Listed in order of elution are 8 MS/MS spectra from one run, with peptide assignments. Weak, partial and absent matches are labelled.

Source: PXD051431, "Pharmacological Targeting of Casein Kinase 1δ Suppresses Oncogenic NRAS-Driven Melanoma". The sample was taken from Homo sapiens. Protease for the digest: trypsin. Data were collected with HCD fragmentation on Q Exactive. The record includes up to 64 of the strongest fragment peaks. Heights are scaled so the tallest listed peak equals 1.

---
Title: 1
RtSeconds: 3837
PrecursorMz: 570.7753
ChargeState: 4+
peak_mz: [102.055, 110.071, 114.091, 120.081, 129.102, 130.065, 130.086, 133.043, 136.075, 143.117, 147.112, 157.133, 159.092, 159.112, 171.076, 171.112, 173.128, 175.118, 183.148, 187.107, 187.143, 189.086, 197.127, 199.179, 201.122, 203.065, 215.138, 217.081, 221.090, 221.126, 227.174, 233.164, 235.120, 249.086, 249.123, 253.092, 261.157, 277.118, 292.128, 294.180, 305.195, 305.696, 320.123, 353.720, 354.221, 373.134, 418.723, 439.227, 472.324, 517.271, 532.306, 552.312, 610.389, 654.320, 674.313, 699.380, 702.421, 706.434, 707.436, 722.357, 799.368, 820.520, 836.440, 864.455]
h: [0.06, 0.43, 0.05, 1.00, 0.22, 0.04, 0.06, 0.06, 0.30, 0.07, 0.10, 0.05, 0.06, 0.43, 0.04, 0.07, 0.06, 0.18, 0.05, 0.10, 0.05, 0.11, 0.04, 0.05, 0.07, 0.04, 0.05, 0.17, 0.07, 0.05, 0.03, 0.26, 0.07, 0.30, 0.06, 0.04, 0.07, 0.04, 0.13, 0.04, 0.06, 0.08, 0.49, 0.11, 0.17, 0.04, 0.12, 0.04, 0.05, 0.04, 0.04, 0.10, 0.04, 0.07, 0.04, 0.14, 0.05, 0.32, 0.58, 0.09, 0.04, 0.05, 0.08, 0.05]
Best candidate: FLSDC[Carbamidomethyl]TIHDGAAGVHFIYTR 90%
Molecular formula: C102H150N28O30S | Theoretical neutral mass: 2279.0793 Da | Explained intensity: 36% | Protein's organism: Homo sapiens | Specificity: one end was not made by the enzyme
Fragment ions: imm H at 110.07 | imm F at 120.08 | imm C(cam) at 133.04 | imm Y at 136.08 | y1 at 175.12 | a2 at 233.16 | b2 at 261.16 | y6^2+ at 418.72 | y3 at 439.23 | y4 at 552.31 | y5 at 699.38 | y13^2+ at 722.36 | y6 at 836.44

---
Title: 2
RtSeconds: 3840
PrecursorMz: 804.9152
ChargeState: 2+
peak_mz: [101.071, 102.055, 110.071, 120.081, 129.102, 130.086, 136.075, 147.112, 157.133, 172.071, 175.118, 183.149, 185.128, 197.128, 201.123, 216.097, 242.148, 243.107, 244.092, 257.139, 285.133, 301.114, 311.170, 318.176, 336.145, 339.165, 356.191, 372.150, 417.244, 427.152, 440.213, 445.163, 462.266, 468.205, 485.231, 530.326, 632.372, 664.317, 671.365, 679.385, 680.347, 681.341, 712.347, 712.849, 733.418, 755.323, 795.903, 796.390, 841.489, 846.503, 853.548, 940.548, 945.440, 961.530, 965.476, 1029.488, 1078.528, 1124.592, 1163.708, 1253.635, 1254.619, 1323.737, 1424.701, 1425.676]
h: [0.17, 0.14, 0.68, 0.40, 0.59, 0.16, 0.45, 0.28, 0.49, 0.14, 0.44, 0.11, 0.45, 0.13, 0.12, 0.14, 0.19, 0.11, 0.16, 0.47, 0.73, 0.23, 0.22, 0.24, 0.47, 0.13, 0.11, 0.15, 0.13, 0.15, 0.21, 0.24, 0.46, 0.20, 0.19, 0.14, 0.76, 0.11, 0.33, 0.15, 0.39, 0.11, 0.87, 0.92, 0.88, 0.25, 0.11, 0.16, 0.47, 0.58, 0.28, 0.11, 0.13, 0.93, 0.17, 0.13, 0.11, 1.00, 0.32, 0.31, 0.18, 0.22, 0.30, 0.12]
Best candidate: LAGNEYDLTGLSTVR 99%
Molecular formula: C69H113N19O25 | Theoretical neutral mass: 1607.8155 Da | Explained intensity: 50% | Protein's organism: Homo sapiens | Specificity: one end was not made by the enzyme
Fragment ions: imm E at 102.06 | imm Y at 136.08 | a2 at 157.13 | int GN at 172.07 | y1 at 175.12 | b2 at 185.13 | int LS at 201.12 | int NE-28 at 216.10 | b3 at 242.15 | int AGN at 243.11 | int NE at 244.09 | int GNE at 301.11 | b4-17 at 339.17 | b4 at 356.19 | int AGNE at 372.15 | y4 at 462.27 | b5-17 at 468.21 | b5 at 485.23 | y6 at 632.37 | y13^2+ at 712.85 | y7 at 733.42 | parent-18^2+ at 795.90 | y8 at 846.50 | y9 at 961.53 | y10 at 1124.59 | y11 at 1253.64 | y13 at 1424.70

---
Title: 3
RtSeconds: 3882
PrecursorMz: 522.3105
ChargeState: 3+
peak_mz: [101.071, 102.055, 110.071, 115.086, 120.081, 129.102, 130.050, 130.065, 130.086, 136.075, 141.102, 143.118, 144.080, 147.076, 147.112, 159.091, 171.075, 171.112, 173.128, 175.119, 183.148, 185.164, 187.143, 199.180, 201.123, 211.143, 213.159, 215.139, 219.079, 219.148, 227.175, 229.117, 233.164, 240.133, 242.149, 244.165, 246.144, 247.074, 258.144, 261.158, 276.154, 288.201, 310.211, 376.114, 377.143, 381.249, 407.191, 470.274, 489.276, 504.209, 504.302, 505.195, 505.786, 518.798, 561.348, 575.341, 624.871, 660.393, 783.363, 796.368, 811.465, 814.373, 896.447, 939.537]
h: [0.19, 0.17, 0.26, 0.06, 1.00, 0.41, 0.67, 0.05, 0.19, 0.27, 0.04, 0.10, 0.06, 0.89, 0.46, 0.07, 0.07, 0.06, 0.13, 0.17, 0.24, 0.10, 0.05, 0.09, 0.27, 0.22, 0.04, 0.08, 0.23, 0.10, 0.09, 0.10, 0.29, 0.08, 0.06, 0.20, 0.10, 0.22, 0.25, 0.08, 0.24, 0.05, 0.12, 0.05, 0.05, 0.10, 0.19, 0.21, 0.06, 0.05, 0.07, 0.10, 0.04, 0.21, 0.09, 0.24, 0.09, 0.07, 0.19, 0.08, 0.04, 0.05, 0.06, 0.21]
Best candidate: KLHVGYLQPLVAVQ 90%
Molecular formula: C74H121N19O18 | Theoretical neutral mass: 1563.9137 Da | Explained intensity: 34% | Protein's organism: Homo sapiens | Specificity: one end was not made by the enzyme
Fragment ions: imm Q at 101.07 | imm H at 110.07 | y1-17 at 130.05 | imm Y at 136.08 | y1 at 147.08 | y2-17 at 229.12 | y2 at 246.14 | int PLV at 310.21 | int PLVA at 381.25 | b8^2+ at 470.27 | b9^2+ at 518.80 | b10^2+ at 575.34 | b11^2+ at 624.87 | b12^2+ at 660.39 | b8 at 939.54

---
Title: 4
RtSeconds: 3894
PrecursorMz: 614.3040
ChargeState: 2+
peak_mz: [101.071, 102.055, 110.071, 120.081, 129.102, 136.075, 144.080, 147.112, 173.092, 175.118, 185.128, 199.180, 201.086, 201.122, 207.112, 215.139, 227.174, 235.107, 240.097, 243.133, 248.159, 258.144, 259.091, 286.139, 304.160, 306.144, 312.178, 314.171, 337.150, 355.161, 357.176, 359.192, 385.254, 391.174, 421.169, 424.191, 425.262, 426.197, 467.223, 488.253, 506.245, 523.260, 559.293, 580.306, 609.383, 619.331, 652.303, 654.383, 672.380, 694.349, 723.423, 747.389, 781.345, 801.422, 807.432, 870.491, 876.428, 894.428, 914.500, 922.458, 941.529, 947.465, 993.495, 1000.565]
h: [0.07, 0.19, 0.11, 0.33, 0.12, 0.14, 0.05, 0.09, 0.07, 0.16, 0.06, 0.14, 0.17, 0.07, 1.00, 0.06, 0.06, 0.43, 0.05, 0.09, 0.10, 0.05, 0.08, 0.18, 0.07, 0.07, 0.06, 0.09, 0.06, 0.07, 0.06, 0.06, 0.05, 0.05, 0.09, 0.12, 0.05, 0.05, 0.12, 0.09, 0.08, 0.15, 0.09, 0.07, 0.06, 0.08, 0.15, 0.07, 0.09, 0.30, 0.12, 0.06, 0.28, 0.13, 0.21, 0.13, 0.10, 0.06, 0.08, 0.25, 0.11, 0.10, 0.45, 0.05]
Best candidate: SFADINLYRE 99%
Molecular formula: C55H82N14O18 | Theoretical neutral mass: 1226.5932 Da | Explained intensity: 45% | Protein's organism: Homo sapiens | Specificity: one end was not made by the enzyme
Fragment ions: imm E at 102.06 | imm F at 120.08 | imm Y at 136.08 | a2 at 207.11 | b2 at 235.11 | y2 at 304.16 | b3 at 306.14 | b4 at 421.17 | y3 at 467.22 | y4 at 580.31 | y5 at 694.35 | y6 at 807.43 | y7 at 922.46 | y8 at 993.50

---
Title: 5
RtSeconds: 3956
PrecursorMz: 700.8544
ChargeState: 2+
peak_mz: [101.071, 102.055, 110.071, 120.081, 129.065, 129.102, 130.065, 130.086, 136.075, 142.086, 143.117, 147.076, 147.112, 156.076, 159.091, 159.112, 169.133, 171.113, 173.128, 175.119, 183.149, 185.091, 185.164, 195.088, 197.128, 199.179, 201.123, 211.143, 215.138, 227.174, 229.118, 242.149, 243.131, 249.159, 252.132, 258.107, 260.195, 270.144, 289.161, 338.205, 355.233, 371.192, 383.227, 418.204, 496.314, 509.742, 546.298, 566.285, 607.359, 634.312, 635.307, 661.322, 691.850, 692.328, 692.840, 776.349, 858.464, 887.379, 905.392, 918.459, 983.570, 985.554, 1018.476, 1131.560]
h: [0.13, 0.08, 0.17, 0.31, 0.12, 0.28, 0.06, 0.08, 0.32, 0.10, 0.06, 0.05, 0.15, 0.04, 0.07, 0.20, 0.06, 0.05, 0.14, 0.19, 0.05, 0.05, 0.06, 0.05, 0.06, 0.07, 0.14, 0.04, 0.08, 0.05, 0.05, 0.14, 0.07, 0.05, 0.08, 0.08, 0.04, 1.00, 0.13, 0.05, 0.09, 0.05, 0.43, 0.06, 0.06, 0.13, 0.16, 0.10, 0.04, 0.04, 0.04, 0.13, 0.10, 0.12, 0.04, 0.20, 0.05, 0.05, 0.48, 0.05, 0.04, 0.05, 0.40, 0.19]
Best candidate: [Formyl]-LQLLEDDKENR 90%
Molecular formula: C58H97N17O23 | Theoretical neutral mass: 1399.6943 Da | Explained intensity: 59% | Protein's organism: Homo sapiens
Fragment ions: imm Q at 101.07 | imm E at 102.06 | b1 at 142.09 | y1 at 175.12 | int LL-28 at 199.18 | int LE-28 at 215.14 | int LL at 227.17 | a2 at 242.15 | int LE at 243.13 | b2-18 at 252.13 | b2 at 270.14 | y2 at 289.16 | a3 at 355.23 | b3 at 383.23 | y3 at 418.20 | b4 at 496.31 | y8^2+ at 509.74 | y4 at 546.30 | y9^2+ at 566.29 | y5 at 661.32 | parent-18^2+ at 691.85 | y6 at 776.35 | y7-18 at 887.38 | y7 at 905.39 | y8 at 1018.48 | y9 at 1131.56

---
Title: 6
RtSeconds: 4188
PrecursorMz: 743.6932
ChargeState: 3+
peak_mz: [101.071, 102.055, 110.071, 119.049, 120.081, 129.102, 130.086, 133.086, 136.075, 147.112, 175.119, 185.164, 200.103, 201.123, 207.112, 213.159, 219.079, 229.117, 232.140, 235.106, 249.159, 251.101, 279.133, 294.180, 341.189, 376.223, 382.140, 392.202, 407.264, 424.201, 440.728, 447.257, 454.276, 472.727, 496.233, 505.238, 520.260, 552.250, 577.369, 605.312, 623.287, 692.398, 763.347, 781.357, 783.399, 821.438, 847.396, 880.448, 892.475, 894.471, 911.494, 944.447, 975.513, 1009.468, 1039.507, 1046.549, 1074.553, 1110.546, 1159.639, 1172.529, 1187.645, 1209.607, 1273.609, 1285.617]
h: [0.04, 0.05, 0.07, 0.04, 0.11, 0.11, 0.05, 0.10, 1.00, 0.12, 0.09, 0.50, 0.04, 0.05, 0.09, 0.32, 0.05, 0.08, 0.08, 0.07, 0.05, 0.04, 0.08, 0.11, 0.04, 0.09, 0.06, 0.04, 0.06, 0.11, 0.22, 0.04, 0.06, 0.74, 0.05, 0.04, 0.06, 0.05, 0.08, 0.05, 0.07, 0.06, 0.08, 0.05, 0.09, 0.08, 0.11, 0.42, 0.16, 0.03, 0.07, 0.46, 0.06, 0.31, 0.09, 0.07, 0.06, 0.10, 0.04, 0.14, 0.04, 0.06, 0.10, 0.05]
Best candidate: RTTLC[Trioxidation]GTLDYLPPEM[Oxidation]IEGR 35%
Fragment ions: imm E at 102.06 | imm Y at 136.08 | y1 at 175.12 | int LD-28 at 201.12 | int LD at 229.12 | y2 at 232.14 | b3-18 at 341.19 | y7-64^2+ at 392.20 | y7^2+ at 424.20 | y8-64^2+ at 440.73 | b4-18 at 454.28 | y8^2+ at 472.73 | b9-18^2+ at 496.23 | b9^2+ at 505.24 | y9-18^2+ at 520.26 | b5 at 623.29 | b7-18 at 763.35 | b7 at 781.36 | y7-64 at 783.40 | y7 at 847.40 | y8-64 at 880.45 | y8 at 944.45 | b9 at 1009.47 | y9-18 at 1039.51 | b10 at 1172.53 | b11 at 1285.62

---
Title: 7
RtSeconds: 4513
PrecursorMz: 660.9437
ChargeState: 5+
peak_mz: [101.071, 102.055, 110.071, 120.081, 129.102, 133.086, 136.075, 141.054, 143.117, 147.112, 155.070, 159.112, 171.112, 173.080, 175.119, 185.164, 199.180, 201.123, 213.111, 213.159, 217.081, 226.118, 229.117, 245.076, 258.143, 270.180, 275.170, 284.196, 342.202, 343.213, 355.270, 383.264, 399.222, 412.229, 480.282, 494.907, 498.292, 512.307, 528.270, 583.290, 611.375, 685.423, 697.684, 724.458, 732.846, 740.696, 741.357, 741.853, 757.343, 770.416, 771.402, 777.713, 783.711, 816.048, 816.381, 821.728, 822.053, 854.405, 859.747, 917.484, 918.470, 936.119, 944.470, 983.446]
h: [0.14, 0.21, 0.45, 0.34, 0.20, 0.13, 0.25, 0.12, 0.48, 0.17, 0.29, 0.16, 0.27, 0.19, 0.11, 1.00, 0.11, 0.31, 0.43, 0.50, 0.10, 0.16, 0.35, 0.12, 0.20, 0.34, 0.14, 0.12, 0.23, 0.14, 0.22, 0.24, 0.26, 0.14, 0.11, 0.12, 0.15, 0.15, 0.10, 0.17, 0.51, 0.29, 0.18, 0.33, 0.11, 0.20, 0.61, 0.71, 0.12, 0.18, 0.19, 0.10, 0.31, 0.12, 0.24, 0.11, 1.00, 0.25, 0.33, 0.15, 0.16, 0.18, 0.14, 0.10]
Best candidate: LVGILDILDEENRLPQ[Deamidated]PSDQHFTSAVHQK 40%; alternatively LVGILDILDEENRLPQPSDQ[Deamidated]HFTSAVHQK 35%; alternatively LVGILDILDEENRLPQPSDQHFTSAVHQK at M+1 10%
Fragment ions for the first candidate: imm Q at 101.07 | imm E at 102.06 | imm H at 110.07 | imm F at 120.08 | y1-18 at 129.10 | int GI-28 at 143.12 | y1 at 147.11 | int GI at 171.11 | a2 at 185.16 | int LD-28 at 201.12 | b2 at 213.16 | int DE-28 at 217.08 | int LD at 229.12 | int DE at 245.08 | y2-17 at 258.14 | b3 at 270.18 | y2 at 275.17 | int GIL at 284.20 | int ILD at 342.20 | a4 at 355.27 | b4 at 383.26 | int GILD at 399.22 | y3 at 412.23 | y10-17^2+ at 583.29 | b6 at 611.38 | y18^3+ at 697.68 | b7 at 724.46 | y13-17^2+ at 732.85 | y19^3+ at 740.70 | y13^2+ at 741.36 | y13^2+ isotope at 741.85 | y7 at 770.42 | y20^3+ at 783.71 | y21^3+ at 822.05 | y15^2+ at 854.41 | y22^3+ at 859.75 | y8 at 917.48

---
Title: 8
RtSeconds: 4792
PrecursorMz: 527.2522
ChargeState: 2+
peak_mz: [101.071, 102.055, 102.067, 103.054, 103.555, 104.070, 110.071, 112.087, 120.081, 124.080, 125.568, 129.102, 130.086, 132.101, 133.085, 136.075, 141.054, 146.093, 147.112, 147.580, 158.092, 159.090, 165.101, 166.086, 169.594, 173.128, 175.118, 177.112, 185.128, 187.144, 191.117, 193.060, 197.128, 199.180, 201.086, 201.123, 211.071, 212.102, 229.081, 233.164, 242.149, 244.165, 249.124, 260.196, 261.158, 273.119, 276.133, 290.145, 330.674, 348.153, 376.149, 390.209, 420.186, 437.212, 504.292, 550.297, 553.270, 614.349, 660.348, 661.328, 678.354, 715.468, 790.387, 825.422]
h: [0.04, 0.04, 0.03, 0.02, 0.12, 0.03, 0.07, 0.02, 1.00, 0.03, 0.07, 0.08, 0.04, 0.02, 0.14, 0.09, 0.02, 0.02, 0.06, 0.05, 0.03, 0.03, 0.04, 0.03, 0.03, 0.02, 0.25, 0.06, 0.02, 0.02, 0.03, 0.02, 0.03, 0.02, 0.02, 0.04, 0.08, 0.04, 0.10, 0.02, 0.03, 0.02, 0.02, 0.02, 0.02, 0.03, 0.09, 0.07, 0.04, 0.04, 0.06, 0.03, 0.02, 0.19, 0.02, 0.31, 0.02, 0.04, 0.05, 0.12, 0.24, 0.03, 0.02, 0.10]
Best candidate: [Formyl]-EAFQLFDR 85%
Molecular formula: C48H68N12O15 | Theoretical neutral mass: 1052.4927 Da | Explained intensity: 67% | Protein's organism: Homo sapiens
Fragment ions: imm Q at 101.07 | imm E at 102.06 | imm R-17 at 112.09 | imm F at 120.08 | y1-17 at 158.09 | y1 at 175.12 | a2 at 201.09 | b2-18 at 211.07 | b2 at 229.08 | int LF-28 at 233.16 | int QL at 242.15 | int LF at 261.16 | y2-17 at 273.12 | int FQ at 276.13 | y2 at 290.15 | y5-18^2+ at 330.67 | a3 at 348.15 | b3 at 376.15 | y3-17 at 420.19 | y3 at 437.21 | y4 at 550.30 | y5-18 at 660.35 | y5-17 at 661.33 | y5 at 678.35 | y6 at 825.42